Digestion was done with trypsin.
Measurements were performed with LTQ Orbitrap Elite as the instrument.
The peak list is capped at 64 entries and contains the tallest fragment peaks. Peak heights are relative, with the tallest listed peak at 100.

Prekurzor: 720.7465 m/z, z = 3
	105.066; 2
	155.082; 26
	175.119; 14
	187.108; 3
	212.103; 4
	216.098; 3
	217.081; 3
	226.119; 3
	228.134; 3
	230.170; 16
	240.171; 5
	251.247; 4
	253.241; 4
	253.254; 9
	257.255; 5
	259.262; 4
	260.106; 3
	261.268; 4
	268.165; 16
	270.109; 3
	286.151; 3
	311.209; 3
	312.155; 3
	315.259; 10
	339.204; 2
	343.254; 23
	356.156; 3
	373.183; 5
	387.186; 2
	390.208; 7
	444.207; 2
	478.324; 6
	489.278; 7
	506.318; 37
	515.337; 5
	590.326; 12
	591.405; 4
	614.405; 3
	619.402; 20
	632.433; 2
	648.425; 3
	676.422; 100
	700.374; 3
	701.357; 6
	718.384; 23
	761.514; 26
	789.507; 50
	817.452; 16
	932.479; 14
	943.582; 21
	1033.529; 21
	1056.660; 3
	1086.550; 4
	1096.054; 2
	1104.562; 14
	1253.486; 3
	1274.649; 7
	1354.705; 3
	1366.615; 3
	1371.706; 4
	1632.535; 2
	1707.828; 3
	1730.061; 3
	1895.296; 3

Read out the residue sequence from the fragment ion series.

Neutral precursor mass: 2159.218 Da, from m/z 720.7465 at charge 3+.

y series (read from the C-terminus; start 19.018, water plus a proton):
y1 175.119: +156.101 = R
y3 390.208: +215.089 = a gap that fits N + T, or Q + S (order open)
y4 489.278: +99.070 = V
y5 590.326: +101.048 = T
y6 718.384: +128.058 = Q
y7 817.452: +99.068 = V
y8 932.479: +115.027 = D
y9 1033.529: +101.050 = T
y10 1104.562: +71.033 = A
Final y -> MH+: 1055.66 = a gap of unknown composition

b series (read from the N-terminus; start 1.007, a proton):
b1 343.254: +342.247 = L/I with the terminal +229.16
b2 506.318: +163.064 = Y
b3 619.402: +113.084 = L/I
b4 676.422: +57.020 = G
b5 789.507: +113.085 = L/I
b7 943.582: +154.075 = a gap that fits G + P (order open)
b8 1056.660: +113.078 = L/I

Reading, N- to C-terminus: [+229.1629]-LYLGL(154.075 Da)LATDVQTV(215.089 Da)R (unresolved stretches are given as masses). Each L may be isoleucine.

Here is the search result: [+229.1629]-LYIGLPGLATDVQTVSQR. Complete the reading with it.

- PG: calculated 154.074, observed 154.075
- SQ: calculated 215.091, observed 215.089
Whole peptide: calculated 2159.215 Da, measured 2159.218.

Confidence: firm, 99%
Assigned peaks: 676.422 is b4; 789.507 is b5; 506.318 is b2; 155.082 is internal PG; 761.514 is a5; 718.384 is y6; 343.254 is b1; 1033.529 is y9; 943.582 is b7; 619.402 is b3; 268.165 is internal GLP; 817.452 is y7; 230.170 is cleaved tag; 1104.562 is y10; 932.479 is y8; 175.119 is y1; 590.326 is y5; 315.259 is a1; 390.208 is y3; 489.278 is y4; 701.357 is y6-NH3; 478.324 is a2; 373.183 is y3-NH3; 591.405 is a3; 1086.550 is y10-H2O; 648.425 is a4; 286.151 is y2-NH3; 216.098 is internal SQ; 217.081 is internal TD; 228.134 is internal VQ; 1354.705 is y13-NH3; 700.374 is y6-H2O; 187.108 is internal VS; 1056.660 is b8; 387.186 is internal ATDV; 339.204 is internal PGLA; 444.207 is internal TDVQ